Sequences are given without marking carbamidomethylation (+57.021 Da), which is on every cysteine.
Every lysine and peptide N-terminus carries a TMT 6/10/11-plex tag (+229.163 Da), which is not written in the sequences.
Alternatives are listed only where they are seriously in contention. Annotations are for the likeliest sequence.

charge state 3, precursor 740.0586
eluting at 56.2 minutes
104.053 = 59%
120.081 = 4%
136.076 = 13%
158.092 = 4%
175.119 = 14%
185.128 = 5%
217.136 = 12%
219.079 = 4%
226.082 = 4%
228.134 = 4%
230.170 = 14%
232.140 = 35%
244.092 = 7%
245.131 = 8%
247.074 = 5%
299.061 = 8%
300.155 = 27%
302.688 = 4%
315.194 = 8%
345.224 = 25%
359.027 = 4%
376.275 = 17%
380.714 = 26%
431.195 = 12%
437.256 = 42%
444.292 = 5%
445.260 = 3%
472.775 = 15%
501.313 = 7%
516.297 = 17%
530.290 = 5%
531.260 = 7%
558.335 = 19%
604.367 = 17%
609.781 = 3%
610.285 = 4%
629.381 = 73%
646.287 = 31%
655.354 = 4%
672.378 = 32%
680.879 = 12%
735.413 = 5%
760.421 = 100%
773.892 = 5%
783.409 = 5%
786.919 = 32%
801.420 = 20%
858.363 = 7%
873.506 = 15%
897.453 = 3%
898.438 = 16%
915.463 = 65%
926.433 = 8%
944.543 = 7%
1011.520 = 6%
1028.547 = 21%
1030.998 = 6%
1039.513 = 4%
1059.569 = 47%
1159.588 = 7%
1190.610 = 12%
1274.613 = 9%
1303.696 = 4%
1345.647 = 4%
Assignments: {"175.119": "y1 +R", "232.140": "y2 +G", "345.224": "y3 +L", "444.292": "y4 +V", "501.313": "y5 +G", "558.335": "y6 +G", "672.378": "y7 +N", "801.420": "y8 +E", "915.463": "y9 +N", "1028.547": "y10 +I", "1159.588": "y11 +M", "1274.613": "y12 +D", "1345.647": "y13 +A", "445.260": "b2 +NT", "516.297": "b3 +A", "629.381": "b4 +L", "760.421": "b5 +M", "873.506": "b6 +L", "944.543": "b7 +A", "1059.569": "b8 +D", "1190.610": "b9 +M", "1303.696": "b10 +I", "158.092": "y1-NH3", "655.354": "y7-NH3", "783.409": "y8-H2O", "897.453": "y9-H2O", "898.438": "y9-NH3", "1011.520": "y10-NH3", "185.128": "internal AL", "217.136": "internal LM-CO", "219.079": "internal DM-CO", "226.082": "internal NE-H2O", "228.134": "internal IN", "244.092": "internal NE", "245.131": "internal LM", "247.074": "internal DM", "300.155": "internal LAD", "431.195": "internal MLAD", "104.053": "imm M", "230.170": "cleaved tag"}
ID: NTALMLADMINENGGVLGR
P(correct): 99%
Modified residues: only the fixed ones | Chemical formula: C90[13C]4H161N26[15N]O30S2 | Monoisotopic mass: 2217.1449 Da | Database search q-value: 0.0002 | Observed mass: 2217.154 Da

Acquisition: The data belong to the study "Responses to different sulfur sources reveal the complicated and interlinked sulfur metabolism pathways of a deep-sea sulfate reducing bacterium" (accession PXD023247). Sample source (organism): Oceanidesulfovibrio marinus. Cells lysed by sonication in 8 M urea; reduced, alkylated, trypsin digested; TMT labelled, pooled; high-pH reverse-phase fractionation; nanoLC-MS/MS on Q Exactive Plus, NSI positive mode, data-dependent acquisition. Recorded for this sample: run type: fraction series; strain: CS1; material: cells. The peptides result from digestion with trypsin. MS instrument: Q Exactive Plus | fragmentation: HCD.